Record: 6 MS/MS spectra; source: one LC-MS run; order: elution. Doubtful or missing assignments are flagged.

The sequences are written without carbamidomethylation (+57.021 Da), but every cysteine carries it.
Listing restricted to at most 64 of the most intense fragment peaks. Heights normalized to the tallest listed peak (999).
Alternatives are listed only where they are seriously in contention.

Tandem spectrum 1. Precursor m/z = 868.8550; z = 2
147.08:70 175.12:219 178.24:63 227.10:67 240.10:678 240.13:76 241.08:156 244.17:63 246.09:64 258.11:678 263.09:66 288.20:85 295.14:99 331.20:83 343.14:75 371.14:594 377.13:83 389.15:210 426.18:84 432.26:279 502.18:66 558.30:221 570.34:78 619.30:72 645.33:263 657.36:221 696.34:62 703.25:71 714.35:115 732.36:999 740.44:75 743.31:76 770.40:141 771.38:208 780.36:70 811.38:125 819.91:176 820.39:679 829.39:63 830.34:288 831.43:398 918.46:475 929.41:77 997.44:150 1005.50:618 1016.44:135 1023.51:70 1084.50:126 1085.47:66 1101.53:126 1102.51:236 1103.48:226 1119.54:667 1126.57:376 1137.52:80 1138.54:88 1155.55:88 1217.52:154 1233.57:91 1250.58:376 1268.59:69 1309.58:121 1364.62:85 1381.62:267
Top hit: EQMMNSSVSSGS[Phospho]GSLR
How sure: 0.90
Other possibilities: EQMMNSSVSS[Phospho]GSGSLR (0.05)
The doubt is over which residue is modified.
Assignments (top candidate):
147.08 70 ?
175.12 219 y1
178.24 63 ?
227.10 67 ?
240.10 678 b2-H2O
240.13 76 ?
241.08 156 b2-NH3
244.17 63 ?
246.09 64 int. MN
258.11 678 b2
263.09 66 int. MM
288.20 85 y2
295.14 99 ?
331.20 83 ?
343.14 75 ?
371.14 594 b3-H2O
377.13 83 int. MMN
389.15 210 b3
426.18 84 ?
432.26 279 y4
502.18 66 b4-H2O
558.30 221 y6-H3PO4
570.34 78 ?
619.30 72 ?
645.33 263 y7-H3PO4
657.36 221 ?
696.34 62 ?
703.25 71 b6-H2O
714.35 115 ?
732.36 999 y8-H3PO4
740.44 75 ?
743.31 76 y7
770.40 141 ?
771.38 208 ?
780.36 70 ?
811.38 125 ?
819.91 176 ?
820.39 679 ?
829.39 63 ?
830.34 288 y8
831.43 398 y9-H3PO4
918.46 475 y10-H3PO4
929.41 77 y9
997.44 150 ?
1005.50 618 y11-H3PO4
1016.44 135 y10
1023.51 70 ?
1084.50 126 ?
1085.47 66 y11-H2O
1101.53 126 ?
1102.51 236 ?
1103.48 226 ?
1119.54 667 y12-H3PO4
1126.57 376 ?
1137.52 80 ?
1138.54 88 ?
1155.55 88 ?
1217.52 154 y12
1233.57 91 ?
1250.58 376 y13-H3PO4
1268.59 69 ?
1309.58 121 ?
1364.62 85 ?
1381.62 267 y14-H3PO4

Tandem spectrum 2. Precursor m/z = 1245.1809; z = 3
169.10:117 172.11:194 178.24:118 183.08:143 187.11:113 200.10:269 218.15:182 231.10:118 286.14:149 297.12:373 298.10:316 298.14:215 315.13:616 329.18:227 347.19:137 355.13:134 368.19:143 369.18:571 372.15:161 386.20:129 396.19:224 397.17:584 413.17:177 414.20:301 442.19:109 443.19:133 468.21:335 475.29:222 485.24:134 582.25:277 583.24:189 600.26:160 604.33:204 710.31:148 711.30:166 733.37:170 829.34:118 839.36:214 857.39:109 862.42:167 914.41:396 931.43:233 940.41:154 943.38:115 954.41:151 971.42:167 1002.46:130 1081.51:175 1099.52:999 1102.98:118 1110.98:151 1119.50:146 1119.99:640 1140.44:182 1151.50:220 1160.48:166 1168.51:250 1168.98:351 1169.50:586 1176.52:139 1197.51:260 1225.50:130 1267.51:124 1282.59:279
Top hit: QADVADQQTTELPAENGETENQS[Phospho]PAS[Phospho]EEEKEAK
How sure: 0.75
Other possibilities: QADVADQQTTELPAENGET[Phospho]ENQSPAS[Phospho]EEEKEAK (0.15)
The doubt is over which residue is modified.
Assignments (top candidate):
169.10 117 int. PA
172.11 194 a2
178.24 118 ?
183.08 143 b2-NH3
187.11 113 ?
200.10 269 b2
218.15 182 y2
231.10 118 int. TE
286.14 149 int. ADV
297.12 373 b3-H2O
298.10 316 b3-NH3
298.14 215 int. PAE
315.13 616 b3
329.18 227 y3-H2O
347.19 137 y3
355.13 134 ?
368.19 143 ?
369.18 571 ?
372.15 161 int. DQQ
386.20 129 a4
396.19 224 b4-H2O
397.17 584 b4-NH3
413.17 177 ?
414.20 301 b4
442.19 109 ?
443.19 133 int. ADQQ
468.21 335 b5-NH3
475.29 222 y4
485.24 134 b5
582.25 277 b6-H2O
583.24 189 ?
600.26 160 b6
604.33 204 y5
710.31 148 b7-H2O
711.30 166 ?
733.37 170 y6
829.34 118 ?
839.36 214 b8-NH3
857.39 109 ?
862.42 167 y7
914.41 396 ?
931.43 233 y8-H3PO4
940.41 154 b9-NH3
943.38 115 ?
954.41 151 ?
971.42 167 ?
1002.46 130 ?
1081.51 175 ?
1099.52 999 y10-H3PO4
1102.98 118 ?
1110.98 151 ?
1119.50 146 ?
1119.99 640 ?
1140.44 182 ?
1151.50 220 ?
1160.48 166 ?
1168.51 250 ?
1168.98 351 ?
1169.50 586 b11-H2O
1176.52 139 ?
1197.51 260 y10
1225.50 130 ?
1267.51 124 ?
1282.59 279 b12-H2O

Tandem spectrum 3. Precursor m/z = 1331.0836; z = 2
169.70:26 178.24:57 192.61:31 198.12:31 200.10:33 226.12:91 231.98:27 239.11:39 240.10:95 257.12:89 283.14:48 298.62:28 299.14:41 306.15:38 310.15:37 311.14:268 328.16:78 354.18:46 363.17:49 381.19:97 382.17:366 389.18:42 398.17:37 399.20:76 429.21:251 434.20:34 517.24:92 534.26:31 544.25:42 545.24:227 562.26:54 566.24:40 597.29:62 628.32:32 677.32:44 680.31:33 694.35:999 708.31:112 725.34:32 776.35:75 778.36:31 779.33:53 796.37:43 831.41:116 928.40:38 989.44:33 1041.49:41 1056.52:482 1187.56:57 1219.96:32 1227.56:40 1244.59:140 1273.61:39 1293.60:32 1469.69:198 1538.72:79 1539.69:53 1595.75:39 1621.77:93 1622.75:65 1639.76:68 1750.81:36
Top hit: QQAAYYAQTS[Phospho]PQGMPQHPPAPQGQ
How sure: 0.90
Other possibilities: QQAAYYAQT[Phospho]SPQGMPQHPPAPQGQ (0.05)
The doubt is over which residue is modified.
Assignments (top candidate):
169.70 26 ?
178.24 57 ?
192.61 31 ?
198.12 31 int. PQ-CO
200.10 33 int. QA
226.12 91 int. PQ
231.98 27 ?
239.11 39 b2-H2O
240.10 95 b2-NH3
257.12 89 b2
283.14 48 int. PQG
298.62 28 ?
299.14 41 ?
306.15 38 int. AAY
310.15 37 b3-H2O
311.14 268 b3-NH3
328.16 78 b3
354.18 46 int. APQG
363.17 49 ?
381.19 97 b4-H2O
382.17 366 b4-NH3
389.18 42 ?
398.17 37 int. AYY
399.20 76 b4
429.21 251 y4
434.20 34 int. QAAY
517.24 92 ?
534.26 31 ?
544.25 42 b5-H2O
545.24 227 b5-NH3
562.26 54 b5
566.24 40 ?
597.29 62 ?
628.32 32 int. PQHPPA
677.32 44 y7-NH3
680.31 33 ?
694.35 999 y7
708.31 112 ?
725.34 32 ?
776.35 75 ?
778.36 31 ?
779.33 53 b7-NH3
796.37 43 ?
831.41 116 y8
928.40 38 ?
989.44 33 ?
1041.49 41 ?
1056.52 482 y10
1187.56 57 y11
1219.96 32 ?
1227.56 40 y12-NH3
1244.59 140 y12
1273.61 39 ?
1293.60 32 ?
1469.69 198 y14
1538.72 79 y15-H3PO4
1539.69 53 ?
1595.75 39 ?
1621.77 93 ?
1622.75 65 ?
1639.76 68 y16-H3PO4
1750.81 36 ?

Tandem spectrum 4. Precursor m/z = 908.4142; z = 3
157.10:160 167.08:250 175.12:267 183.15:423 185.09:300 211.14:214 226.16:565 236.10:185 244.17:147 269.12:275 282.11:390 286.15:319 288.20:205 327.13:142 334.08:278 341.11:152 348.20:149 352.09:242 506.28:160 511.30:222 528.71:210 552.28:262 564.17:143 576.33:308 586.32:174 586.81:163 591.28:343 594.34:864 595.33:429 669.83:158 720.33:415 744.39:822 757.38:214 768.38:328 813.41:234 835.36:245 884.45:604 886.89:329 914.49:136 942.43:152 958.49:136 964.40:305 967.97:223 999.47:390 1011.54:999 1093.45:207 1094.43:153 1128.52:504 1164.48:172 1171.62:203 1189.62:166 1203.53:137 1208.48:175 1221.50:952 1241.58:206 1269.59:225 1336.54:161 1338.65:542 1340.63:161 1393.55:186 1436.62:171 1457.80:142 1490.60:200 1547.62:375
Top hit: ERPKTPPSNLS[Phospho]PIEDAS[Phospho]PTEELR
How sure: 0.45
Other possibilities: ERPKT[Phospho]PPSNLSPIEDAS[Phospho]PTEELR (0.45); ERPKTPPS[Phospho]NLSPIEDAS[Phospho]PTEELR (0.10)
The doubt is over which residue is modified.
Assignments (top candidate):
157.10 160 ?
167.08 250 ?
175.12 267 y1
183.15 423 ?
185.09 300 ?
211.14 214 ?
226.16 565 ?
236.10 185 ?
244.17 147 ?
269.12 275 b2-NH3
282.11 390 ?
286.15 319 b2
288.20 205 y2
327.13 142 ?
334.08 278 ?
341.11 152 ?
348.20 149 ?
352.09 242 ?
506.28 160 ?
511.30 222 b4
528.71 210 ?
552.28 262 ?
564.17 143 ?
576.33 308 ?
586.32 174 ?
586.81 163 ?
591.28 343 ?
594.34 864 b5-H2O
595.33 429 ?
669.83 158 y12-H3PO4²⁺
720.33 415 ?
744.39 822 y6
757.38 214 ?
768.38 328 ?
813.41 234 y7-H3PO4
835.36 245 ?
884.45 604 y8-H3PO4
886.89 329 ?
914.49 136 ?
942.43 152 ?
958.49 136 ?
964.40 305 ?
967.97 223 ?
999.47 390 y9-H3PO4
1011.54 999 ?
1093.45 207 ?
1094.43 153 ?
1128.52 504 y10-H3PO4
1164.48 172 ?
1171.62 203 ?
1189.62 166 b11-H3PO4
1203.53 137 ?
1208.48 175 y10-H2O
1221.50 952 ?
1241.58 206 ?
1269.59 225 b11-H2O
1336.54 161 ?
1338.65 542 y12-H3PO4
1340.63 161 ?
1393.55 186 ?
1436.62 171 y12
1457.80 142 ?
1490.60 200 ?
1547.62 375 ?

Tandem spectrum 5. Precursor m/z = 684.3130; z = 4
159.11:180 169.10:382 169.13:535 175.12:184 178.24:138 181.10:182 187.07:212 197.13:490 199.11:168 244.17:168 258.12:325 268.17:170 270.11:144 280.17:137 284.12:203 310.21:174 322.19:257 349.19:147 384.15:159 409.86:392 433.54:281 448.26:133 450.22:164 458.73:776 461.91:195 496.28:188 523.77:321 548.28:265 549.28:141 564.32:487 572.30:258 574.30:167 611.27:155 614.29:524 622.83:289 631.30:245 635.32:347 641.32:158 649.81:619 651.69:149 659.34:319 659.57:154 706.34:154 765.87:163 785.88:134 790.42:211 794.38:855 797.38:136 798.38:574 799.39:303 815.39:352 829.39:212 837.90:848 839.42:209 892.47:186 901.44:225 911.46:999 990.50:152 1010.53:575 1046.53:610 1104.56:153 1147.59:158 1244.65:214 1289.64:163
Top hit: KNVTESS[Phospho]SFSGGDNPHVLYSPEFR
How sure: 0.60
Other possibilities: KNVTESSS[Phospho]FSGGDNPHVLYSPEFR (0.30); KNVTES[Phospho]SSFSGGDNPHVLYSPEFR (0.10)
The doubt is over which residue is modified.
Assignments (top candidate):
159.11 180 ?
169.10 382 ?
169.13 535 ?
175.12 184 y1
178.24 138 ?
181.10 182 ?
187.07 212 ?
197.13 490 ?
199.11 168 ?
244.17 168 ?
258.12 325 ?
268.17 170 ?
270.11 144 ?
280.17 137 ?
284.12 203 ?
310.21 174 ?
322.19 257 y2
349.19 147 ?
384.15 159 int. GDNP
409.86 392 ?
433.54 281 ?
448.26 133 ?
450.22 164 ?
458.73 776 ?
461.91 195 ?
496.28 188 ?
523.77 321 ?
548.28 265 y4
549.28 141 ?
564.32 487 ?
572.30 258 b5
574.30 167 y9²⁺
611.27 155 ?
614.29 524 ?
622.83 289 y10²⁺
631.30 245 ?
635.32 347 y5
641.32 158 b6-H2O
649.81 619 ?
651.69 149 ?
659.34 319 b6
659.57 154 ?
706.34 154 ?
765.87 163 y13²⁺
785.88 134 ?
790.42 211 ?
794.38 855 y14²⁺
797.38 136 ?
798.38 574 y6
799.39 303 ?
815.39 352 b8-H3PO4
829.39 212 y15-NH3²⁺
837.90 848 y15²⁺
839.42 209 ?
892.47 186 ?
901.44 225 ?
911.46 999 y7
990.50 152 ?
1010.53 575 y8
1046.53 610 ?
1104.56 153 ?
1147.59 158 y9
1244.65 214 y10
1289.64 163 ?

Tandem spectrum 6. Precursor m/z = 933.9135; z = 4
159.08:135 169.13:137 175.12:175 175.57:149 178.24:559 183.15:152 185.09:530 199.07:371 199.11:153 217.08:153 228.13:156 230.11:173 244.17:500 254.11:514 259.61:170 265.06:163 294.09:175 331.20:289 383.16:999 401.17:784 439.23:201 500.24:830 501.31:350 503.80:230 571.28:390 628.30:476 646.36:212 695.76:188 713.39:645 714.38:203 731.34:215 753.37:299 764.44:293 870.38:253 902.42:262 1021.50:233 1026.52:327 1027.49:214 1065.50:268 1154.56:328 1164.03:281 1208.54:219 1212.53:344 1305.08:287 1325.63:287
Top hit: [Acetyl]-AASEVAGLGAGTPSPSES[Phospho]SALCASKSDES[Phospho]LPDGLSPK
How sure: 0.10
Other possibilities: [Acetyl]-AASEVAGLGAGTPSPSESS[Phospho]ALCASKSDES[Phospho]LPDGLSPK (0.10); [Acetyl]-AASEVAGLGAGTPS[Phospho]PSESSALCASKSDES[Phospho]LPDGLSPK (0.10); [Acetyl]-AASEVAGLGAGTPSPS[Phospho]ESSALCASKSDES[Phospho]LPDGLSPK (0.05)
The doubt is over which residue is modified.
Assignments (top candidate):
159.08 135 int. AS
169.13 137 ?
175.12 175 ?
175.57 149 ?
178.24 559 ?
183.15 152 ?
185.09 530 b2
199.07 371 int. SE-H2O
199.11 153 int. TP
217.08 153 int. SE
228.13 156 int. VAG
230.11 173 int. AGT
244.17 500 y2
254.11 514 b3-H2O
259.61 170 ?
265.06 163 ?
294.09 175 ?
331.20 289 y3
383.16 999 b4-H2O
401.17 784 b4
439.23 201 ?
500.24 830 b5
501.31 350 y5
503.80 230 ?
571.28 390 b6
628.30 476 b7
646.36 212 ?
695.76 188 ?
713.39 645 y7
714.38 203 ?
731.34 215 ?
753.37 299 ?
764.44 293 ?
870.38 253 y24³⁺
902.42 262 ?
1021.50 233 ?
1026.52 327 ?
1027.49 214 b12
1065.50 268 ?
1154.56 328 ?
1164.03 281 y22-H3PO4²⁺
1208.54 219 ?
1212.53 344 y23-H3PO4²⁺
1305.08 287 ?
1325.63 287 ?

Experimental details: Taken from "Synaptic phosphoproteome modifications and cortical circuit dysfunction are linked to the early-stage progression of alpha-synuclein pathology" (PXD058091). The specimen is from Mus musculus. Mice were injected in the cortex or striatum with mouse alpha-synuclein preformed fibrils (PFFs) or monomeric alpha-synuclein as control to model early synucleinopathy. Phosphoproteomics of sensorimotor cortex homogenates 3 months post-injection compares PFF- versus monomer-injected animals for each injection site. Sample details: strain: C57; material: sensorimotor cortex homogenate; treatment: monomeric alpha-synuclein (control); time: 3 months post-injection; extract: phosphopeptide enrichment (PolyMAC). enzyme=trypsin. Precursors were fragmented using HCD; instrument: Orbitrap Fusion Lumos.